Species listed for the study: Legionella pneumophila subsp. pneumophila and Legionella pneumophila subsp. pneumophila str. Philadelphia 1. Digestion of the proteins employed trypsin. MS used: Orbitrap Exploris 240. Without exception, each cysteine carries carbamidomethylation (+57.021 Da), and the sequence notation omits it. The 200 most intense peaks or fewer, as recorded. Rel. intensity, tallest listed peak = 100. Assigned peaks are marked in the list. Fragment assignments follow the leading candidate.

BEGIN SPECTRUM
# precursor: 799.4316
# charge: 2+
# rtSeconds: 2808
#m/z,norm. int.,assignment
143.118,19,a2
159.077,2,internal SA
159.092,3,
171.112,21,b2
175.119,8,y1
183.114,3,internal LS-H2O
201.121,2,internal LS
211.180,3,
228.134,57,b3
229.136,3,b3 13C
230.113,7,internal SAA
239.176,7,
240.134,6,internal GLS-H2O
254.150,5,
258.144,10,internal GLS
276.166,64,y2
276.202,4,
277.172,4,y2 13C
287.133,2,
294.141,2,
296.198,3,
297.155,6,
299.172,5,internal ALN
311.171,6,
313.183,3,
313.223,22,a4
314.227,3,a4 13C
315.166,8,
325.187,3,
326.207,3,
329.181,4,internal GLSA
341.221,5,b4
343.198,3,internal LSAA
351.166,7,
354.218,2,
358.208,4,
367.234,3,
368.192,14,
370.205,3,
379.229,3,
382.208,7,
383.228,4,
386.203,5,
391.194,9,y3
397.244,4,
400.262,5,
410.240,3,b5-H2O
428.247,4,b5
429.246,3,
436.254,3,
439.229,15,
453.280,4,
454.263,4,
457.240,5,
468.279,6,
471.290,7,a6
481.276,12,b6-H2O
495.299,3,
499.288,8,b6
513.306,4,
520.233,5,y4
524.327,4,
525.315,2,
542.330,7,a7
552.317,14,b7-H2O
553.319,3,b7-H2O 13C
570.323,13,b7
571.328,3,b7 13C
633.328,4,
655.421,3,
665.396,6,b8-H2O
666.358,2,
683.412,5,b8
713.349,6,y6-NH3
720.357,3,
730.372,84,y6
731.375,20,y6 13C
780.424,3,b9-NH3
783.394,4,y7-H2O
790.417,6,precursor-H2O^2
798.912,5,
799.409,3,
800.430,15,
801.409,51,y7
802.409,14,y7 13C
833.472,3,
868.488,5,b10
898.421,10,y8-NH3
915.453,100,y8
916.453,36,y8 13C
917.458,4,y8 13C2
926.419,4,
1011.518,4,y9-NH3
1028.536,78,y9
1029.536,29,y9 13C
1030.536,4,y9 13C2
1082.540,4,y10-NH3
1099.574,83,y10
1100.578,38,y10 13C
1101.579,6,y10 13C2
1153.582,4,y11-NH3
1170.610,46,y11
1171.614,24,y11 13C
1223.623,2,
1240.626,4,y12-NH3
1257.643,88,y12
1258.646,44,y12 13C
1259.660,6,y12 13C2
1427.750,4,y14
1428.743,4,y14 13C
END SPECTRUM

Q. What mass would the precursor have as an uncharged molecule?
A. M = (m/z − 1.00728) × 2 = 1596.849 Da.

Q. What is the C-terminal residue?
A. Arginine, written R.

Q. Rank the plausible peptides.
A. GLGLSAALNAPIEDTR
P(correct): 0.99
Other candidates: -

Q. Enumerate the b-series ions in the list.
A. b2, b3, b4, b5, b6, b7, b8 and b10.